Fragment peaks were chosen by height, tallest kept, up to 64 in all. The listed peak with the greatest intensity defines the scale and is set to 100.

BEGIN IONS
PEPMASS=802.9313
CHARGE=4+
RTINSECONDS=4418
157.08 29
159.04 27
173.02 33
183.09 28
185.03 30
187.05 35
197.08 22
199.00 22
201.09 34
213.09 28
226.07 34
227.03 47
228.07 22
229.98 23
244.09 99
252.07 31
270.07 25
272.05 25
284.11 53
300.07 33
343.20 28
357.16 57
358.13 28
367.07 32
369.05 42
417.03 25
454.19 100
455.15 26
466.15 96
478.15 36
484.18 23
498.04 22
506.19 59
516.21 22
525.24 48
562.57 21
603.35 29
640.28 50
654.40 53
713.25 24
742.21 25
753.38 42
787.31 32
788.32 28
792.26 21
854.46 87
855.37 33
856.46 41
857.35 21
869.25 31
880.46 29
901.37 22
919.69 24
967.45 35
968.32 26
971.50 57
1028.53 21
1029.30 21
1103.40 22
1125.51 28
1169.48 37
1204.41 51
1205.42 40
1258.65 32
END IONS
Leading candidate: KYTLPPGVDPTQVSSSLSPEGTLTVEAPLPK (99%)
Molecular formula: C144H234N34O48
Theoretical neutral mass: 3207.6915 Da
Error: +1.4 ppm
Matched intensity: 42%
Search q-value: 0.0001
Precursor neutral mass: 3207.696 Da
Fragment ions: 197.08 b3++, 226.07 y2-H2O+, 244.09 y2+, 357.16 y3+, 454.19 y4+, 455.15 y4+ isotope, 484.18 y9++, 506.19 b4+, 525.24 y5+, 603.35 b5+, 654.40 y6+, 753.38 y7+, 854.46 y8+, 855.37 y8+ isotope, 856.46 b8+, 857.35 b8+ isotope, 967.45 y9+, 968.32 y9+ isotope, 971.50 b9+, 1125.51 y11+, 1169.48 b11+

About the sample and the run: Protein digestion was performed with trypsin. The method of fragmentation was HCD. MS2 resolution: low (0.5 m/z tolerance).